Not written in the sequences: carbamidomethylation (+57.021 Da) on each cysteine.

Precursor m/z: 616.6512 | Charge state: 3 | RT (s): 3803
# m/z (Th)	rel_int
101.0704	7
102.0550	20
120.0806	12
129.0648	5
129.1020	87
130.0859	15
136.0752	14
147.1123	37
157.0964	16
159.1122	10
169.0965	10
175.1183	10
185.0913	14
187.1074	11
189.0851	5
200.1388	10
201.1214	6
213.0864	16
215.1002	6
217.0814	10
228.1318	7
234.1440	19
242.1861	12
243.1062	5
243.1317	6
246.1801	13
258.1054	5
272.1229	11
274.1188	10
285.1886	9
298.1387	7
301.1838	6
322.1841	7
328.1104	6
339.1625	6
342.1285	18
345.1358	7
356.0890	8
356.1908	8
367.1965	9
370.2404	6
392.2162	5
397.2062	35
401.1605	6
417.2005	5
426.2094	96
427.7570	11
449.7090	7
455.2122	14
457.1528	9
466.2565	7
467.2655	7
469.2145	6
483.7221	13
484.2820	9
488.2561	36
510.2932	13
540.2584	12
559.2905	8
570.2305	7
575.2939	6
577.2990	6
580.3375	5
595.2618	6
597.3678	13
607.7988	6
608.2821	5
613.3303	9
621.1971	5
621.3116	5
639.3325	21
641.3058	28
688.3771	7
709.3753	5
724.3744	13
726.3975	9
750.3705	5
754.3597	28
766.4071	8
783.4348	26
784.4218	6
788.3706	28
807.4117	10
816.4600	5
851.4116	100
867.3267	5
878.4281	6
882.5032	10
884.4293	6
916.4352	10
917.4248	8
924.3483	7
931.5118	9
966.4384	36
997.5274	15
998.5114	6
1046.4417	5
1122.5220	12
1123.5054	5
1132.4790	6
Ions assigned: 147.1123 (y1 +K), 234.1440 (y2 +S), 397.2062 (y3 +Y), 510.2932 (y4 +I), 639.3325 (y5 +E), 754.3597 (y6 +D), 851.4116 (y7 +P), 426.2094 (y7^2), 966.4384 (y8 +D), 483.7221 (y8^2), 1122.5220 (y10 +GV), 242.1861 (b2 +LK), 370.2404 (b3 +Q), 484.2820 (b4 +N), 597.3678 (b5 +L), 783.4348 (b7 +EG), 392.2162 (b7^2), 882.5032 (b8 +V), 997.5274 (b9 +D), 129.1020 (y1-H2O), 130.0859 (y1-NH3), 417.2005 (y7-H2O^2), 580.3375 (b5-NH3), 766.4071 (b7-NH3), 157.0964 (internal-GV), 185.0913 (internal-DP-CO), 187.1074 (internal-VD-CO), 200.1388 (internal-NL-CO), 213.0864 (internal-DP), 215.1002 (internal-VD), 228.1318 (internal-NL), 243.1062 (internal-QN), 243.1317 (internal-LE), 272.1229 (internal-GVD), 328.1104 (internal-DPD), 342.1285 (internal-PDE), 356.1908 (internal-QNL), 455.2122 (internal-PDEI), 457.1528 (internal-DPDE), 101.0704 (Q immonium), 102.0550 (E immonium), 136.0752 (Y immonium)
Leading candidate: LKQNLEGVDPDEIYSK (very high, 99%)
PTMs: none
Molecular formula: C81H130N20O29
Monoisotopic mass: 1846.9313 Da
Precursor mass error: +0.3 ppm
Observed mass: 1846.932 Da
Stretches of unproven order: L1-K2

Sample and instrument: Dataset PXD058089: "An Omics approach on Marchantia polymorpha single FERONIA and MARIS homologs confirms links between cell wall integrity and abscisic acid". Origin (species): Marchantia polymorpha. The sample: run type: fraction series; material: thallus with rhizoids; pooled conditions: Tak-1, Tak-2, Mpfer-1, Mpmri-1; extract: strong cation exchange fractionation; fraction: SCX fraction 7. The proteins were cleaved with trypsin. Fragmentation: HCD; instrument: Q Exactive Plus.